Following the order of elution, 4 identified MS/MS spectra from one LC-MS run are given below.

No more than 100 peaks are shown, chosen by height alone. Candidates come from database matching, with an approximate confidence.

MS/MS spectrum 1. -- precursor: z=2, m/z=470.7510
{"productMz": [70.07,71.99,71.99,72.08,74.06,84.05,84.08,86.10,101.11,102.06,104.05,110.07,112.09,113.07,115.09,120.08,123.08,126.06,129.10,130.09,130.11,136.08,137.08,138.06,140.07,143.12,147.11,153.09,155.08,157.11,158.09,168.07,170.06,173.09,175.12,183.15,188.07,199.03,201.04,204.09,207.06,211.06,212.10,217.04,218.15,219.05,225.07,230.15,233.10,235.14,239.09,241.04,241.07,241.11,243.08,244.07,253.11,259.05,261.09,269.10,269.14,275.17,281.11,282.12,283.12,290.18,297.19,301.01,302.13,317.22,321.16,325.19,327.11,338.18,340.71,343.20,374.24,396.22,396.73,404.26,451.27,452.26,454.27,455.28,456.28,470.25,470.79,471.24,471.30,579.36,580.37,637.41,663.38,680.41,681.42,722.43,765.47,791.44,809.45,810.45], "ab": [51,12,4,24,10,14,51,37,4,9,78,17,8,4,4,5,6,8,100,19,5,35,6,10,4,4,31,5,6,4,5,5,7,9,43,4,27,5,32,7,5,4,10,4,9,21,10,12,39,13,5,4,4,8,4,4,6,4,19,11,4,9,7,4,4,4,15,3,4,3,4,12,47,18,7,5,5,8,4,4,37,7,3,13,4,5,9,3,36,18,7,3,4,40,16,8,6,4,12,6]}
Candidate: METKLYR (confident)
Error: +2.8 ppm; Cleavages seen: 6 of 6; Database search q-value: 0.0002; Neutral mass: 939.487 Da
Peak annotations:
74.06: imm(T)
84.05: imm(E-H2O)
84.08: imm(K-NH3)
86.10: imm(L/I)
101.11: imm(K)
102.06: imm(E)
104.05: imm(M)
112.09: imm(R-NH3)
136.08: imm(Y)
137.08: imm(Y) 13C
157.11: y1-H2O
158.09: y1-NH3
175.12: y1
233.10: a2
243.08: b2-H2O
261.09: b2
290.18: y4^2
321.16: y2-NH3
338.18: y2
340.71: y5^2
396.22: y6-H2O^2
396.73: y6-H2O^2 13C
451.27: y3
579.36: y4
580.37: y4 13C
663.38: y5-NH3
680.41: y5
681.42: y5 13C
791.44: y6-H2O
809.45: y6
810.45: y6 13C

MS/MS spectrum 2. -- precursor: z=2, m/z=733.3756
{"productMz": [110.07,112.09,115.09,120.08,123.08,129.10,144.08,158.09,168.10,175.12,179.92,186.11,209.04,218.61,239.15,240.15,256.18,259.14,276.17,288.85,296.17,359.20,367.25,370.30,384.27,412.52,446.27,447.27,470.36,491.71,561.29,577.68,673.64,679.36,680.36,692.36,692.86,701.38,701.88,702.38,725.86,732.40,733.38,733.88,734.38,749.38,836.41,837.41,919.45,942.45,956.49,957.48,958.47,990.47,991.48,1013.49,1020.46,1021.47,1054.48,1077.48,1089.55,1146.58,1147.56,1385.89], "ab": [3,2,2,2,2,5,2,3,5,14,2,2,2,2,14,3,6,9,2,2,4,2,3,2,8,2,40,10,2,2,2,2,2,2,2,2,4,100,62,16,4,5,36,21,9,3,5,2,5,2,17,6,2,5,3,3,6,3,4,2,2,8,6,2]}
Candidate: VRGVAM(+15.99)SSTDGLTR (confident)
Error: +0.8 ppm; Cleavages seen: 8 of 13; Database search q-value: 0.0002; Neutral mass: 1464.737 Da
Peak annotations:
112.09: imm(R-NH3)
158.09: y1-NH3
175.12: y1
239.15: b2-NH3
240.15: b2-NH3 13C
256.18: b2
259.14: y2-NH3
276.17: y2
296.17: b3-NH3
446.27: y4
447.27: y4 13C
561.29: y5
701.38: precursor-CH4SO^2
701.88: precursor-CH4SO^2 13C
702.38: precursor-CH4SO^2 13C2
733.38: precursor^2
733.88: precursor^2 13C
734.38: precursor^2 13C2
749.38: y7
836.41: y8
837.41: y8 13C
919.45: y9-CH4SO
1020.46: b10
1021.47: b10 13C
1054.48: y10
1089.55: y11-CH4SO
1146.58: y12-CH4SO

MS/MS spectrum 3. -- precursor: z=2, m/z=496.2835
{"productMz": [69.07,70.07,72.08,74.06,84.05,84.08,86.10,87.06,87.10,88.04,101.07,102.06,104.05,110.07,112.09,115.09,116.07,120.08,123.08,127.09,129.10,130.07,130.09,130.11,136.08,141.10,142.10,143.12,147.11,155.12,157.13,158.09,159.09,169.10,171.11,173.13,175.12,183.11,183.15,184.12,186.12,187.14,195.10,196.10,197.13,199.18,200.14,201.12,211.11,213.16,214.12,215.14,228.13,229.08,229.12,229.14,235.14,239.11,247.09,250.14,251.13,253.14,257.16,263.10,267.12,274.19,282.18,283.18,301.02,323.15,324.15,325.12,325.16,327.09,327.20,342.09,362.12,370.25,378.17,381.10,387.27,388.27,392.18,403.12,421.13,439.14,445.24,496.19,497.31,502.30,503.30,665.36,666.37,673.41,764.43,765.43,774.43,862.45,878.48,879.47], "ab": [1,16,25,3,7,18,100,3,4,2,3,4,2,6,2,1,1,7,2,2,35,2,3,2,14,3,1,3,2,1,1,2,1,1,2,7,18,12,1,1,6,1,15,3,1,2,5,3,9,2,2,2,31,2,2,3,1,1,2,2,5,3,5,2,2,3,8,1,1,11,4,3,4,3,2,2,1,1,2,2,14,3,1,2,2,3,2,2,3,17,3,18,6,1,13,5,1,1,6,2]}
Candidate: LNVYDIVR (confident)
Error: +2.6 ppm; Cleavages seen: 7 of 7; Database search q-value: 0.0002; Neutral mass: 990.552 Da
Peak annotations:
72.08: imm(V)
86.10: imm(L/I)
87.06: imm(N)
87.10: imm(L/I) 13C
88.04: imm(D)
112.09: imm(R-NH3)
136.08: imm(Y)
158.09: y1-NH3
175.12: y1
186.12: int NV-CO
200.14: a2
201.12: int DI-CO
211.11: b2-NH3
213.16: int IV
214.12: int NV
228.13: b2
229.12: int DI
229.14: b2 13C
257.16: y2-NH3
274.19: y2
327.20: b3
370.25: y3-NH3
378.17: int VYD
387.27: y3
388.27: y3 13C
392.18: int YDI
502.30: y4
503.30: y4 13C
665.36: y5
666.37: y5 13C
764.43: y6
765.43: y6 13C
878.48: y7
879.47: y7 13C

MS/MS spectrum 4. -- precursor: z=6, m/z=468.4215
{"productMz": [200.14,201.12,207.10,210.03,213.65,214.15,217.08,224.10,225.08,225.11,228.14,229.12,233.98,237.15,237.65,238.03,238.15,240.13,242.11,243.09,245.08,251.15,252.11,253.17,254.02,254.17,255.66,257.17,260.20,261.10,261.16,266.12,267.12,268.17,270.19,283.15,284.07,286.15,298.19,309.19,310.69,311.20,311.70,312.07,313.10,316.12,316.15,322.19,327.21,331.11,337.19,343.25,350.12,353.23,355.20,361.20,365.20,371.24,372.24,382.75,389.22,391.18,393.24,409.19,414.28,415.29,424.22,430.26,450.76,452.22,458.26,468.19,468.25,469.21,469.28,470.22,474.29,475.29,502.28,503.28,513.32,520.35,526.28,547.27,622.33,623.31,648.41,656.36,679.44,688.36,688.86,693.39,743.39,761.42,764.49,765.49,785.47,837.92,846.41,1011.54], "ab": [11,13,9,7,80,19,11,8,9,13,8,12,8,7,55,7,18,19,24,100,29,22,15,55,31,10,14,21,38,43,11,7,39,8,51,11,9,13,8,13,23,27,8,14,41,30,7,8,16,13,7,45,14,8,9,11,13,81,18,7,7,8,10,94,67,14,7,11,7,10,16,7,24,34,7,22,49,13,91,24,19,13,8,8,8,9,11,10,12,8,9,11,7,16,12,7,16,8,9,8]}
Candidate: IRTMPGSLDEALHNLEKDHQFLLK (confident)
Error: +7.5 ppm; Cleavages seen: 11 of 23; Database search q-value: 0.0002; Neutral mass: 2804.485 Da
Peak annotations:
224.10: int PGS-H2O
242.11: int PGS
253.17: b2-NH3
254.17: b2-NH3 13C
260.20: y2
270.19: b2
316.12: int DEA
316.15: int SLD
322.19: int ALH
343.25: a3
353.23: b3-H2O
355.20: int PGSL
365.20: int LHN
371.24: b3
372.24: b3 13C
389.22: int QFL
393.24: y6^2
450.76: y7^2
470.22: int PGSLD
474.29: a4
475.29: a4 13C
502.28: b4
503.28: b4 13C
520.35: y4
526.28: int HQFL
648.41: y5
656.36: b6
688.36: y17^3
743.39: b7
761.42: y12^2
785.47: y6

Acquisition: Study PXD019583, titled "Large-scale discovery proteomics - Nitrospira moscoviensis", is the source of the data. The sample was prepared from Nitrospira moscoviensis. Sample details: strain: M-1; genome: NZ_CP011801.1; material: cells; medium: NOB mineral salts medium with nitrite; setting: membrane bioreactor, steady state; extract: membrane protein fraction (DDM solubilised). Proteins were digested with trypsin. For these measurements the instrument was Q Exactive.